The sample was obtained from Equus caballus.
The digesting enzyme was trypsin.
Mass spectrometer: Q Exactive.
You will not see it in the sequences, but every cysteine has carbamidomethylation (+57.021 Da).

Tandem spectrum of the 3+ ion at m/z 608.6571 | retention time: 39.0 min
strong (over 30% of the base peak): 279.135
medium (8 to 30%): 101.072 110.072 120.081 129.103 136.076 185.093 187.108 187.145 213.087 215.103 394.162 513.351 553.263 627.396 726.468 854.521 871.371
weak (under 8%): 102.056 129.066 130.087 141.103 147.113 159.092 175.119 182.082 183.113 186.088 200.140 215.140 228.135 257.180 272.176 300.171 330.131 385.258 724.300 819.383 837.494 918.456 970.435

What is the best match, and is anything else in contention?
GQQHSDAFVQVNPLRK (99%)

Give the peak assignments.
imm. Q = 101.072 | imm. H = 110.072 | imm. F = 120.081 | y(1)-H2O = 129.103 | y(1)-NH3 = 130.087 | y(1) = 147.113 | b(2) = 186.088 | y(3)-NH3^2 = 200.140 | y(4)^2 = 257.180 | y(4) = 513.351 | y(5) = 627.396 | b(7) = 724.300 | y(6) = 726.468 | y(7)-NH3 = 837.494 | y(7) = 854.521 | b(8) = 871.371 | b(9) = 970.435

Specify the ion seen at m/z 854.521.
m/z 854.521 = y(7); the last 7 residues (QVNPLRK), charge 1+.

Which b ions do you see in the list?
b2, b7, b8 and b9.

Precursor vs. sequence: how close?
Referenced to the computed m/z of 608.6552, the error is +3.1 ppm.